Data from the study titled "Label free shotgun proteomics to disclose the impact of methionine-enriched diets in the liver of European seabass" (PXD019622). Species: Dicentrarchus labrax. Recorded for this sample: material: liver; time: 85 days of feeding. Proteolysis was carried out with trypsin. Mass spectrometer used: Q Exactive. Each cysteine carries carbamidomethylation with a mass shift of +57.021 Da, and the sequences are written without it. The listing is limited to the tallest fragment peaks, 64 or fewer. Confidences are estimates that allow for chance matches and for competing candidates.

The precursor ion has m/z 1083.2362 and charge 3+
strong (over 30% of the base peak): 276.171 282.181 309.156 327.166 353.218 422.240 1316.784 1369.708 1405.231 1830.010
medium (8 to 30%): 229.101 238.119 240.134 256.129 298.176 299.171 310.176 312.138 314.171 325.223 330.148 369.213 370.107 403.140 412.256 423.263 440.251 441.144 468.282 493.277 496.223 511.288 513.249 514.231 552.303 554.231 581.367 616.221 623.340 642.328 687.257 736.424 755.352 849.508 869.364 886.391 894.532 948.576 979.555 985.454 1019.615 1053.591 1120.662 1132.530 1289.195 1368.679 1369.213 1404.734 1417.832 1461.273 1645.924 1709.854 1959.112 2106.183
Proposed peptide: SAPALACGNAMVFKPSPMTPVTAVILAEIYK
ID confidence: very high
Mods: only the fixed ones
Chemical formula: C147H239N35O41S3
Error: +0.4 ppm
Intensity explained: 80%
Bond coverage: 19 of 30
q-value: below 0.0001
Protein match: Aldehyde dehydrogenase 9 family, member A1a, tandem duplicate 2 (LOC127350611, A0A8P4JYZ5)
Species: Dicentrarchus labrax
What each peak is: y(2) (310.176) | y(3) (423.263) | y(4) (552.303) | y(5) (623.340) | y(6) (736.424) | y(7) (849.508) | y(8) (948.576) | y(9) (1019.615) | y(10) (1120.662) | y(12) (1316.784) | y(13) (1417.832) | y(15) (1645.924) | y(17) (1830.010) | y(18)^2+ (979.555) | y(24)^2+ (1289.195) | y(25)^2+ (1369.213) | y(26)^2+ (1404.734) | y(27)^2+ (1461.273) | b(3) (256.129) | b(4) (327.166) | b(5) (440.251) | b(6) (511.288) | b(3)-18 (238.119) | b(4)-18 (309.156) | b(5)-18 (422.240) | b(6)-18 (493.277) | a(4) (299.171) | a(5) (412.256) | internal-PM (229.101) | internal-APA (240.134) | internal-FK (276.171) | internal-PAL (282.181) | internal-TPV (298.176) | internal-PMT-18 (312.138) | internal-LAE (314.171) | internal-PMT (330.148) | internal-APAL (353.218) | internal-PVTA (369.213) | internal-ACGN (403.140) | internal-PVTAV (468.282) | internal-PALAC (513.249) | internal-PSPMT (514.231) | internal-PVTAVI (581.367) | y(25)^2+ 13C (1369.708) | y(26)^2+ 13C (1405.231)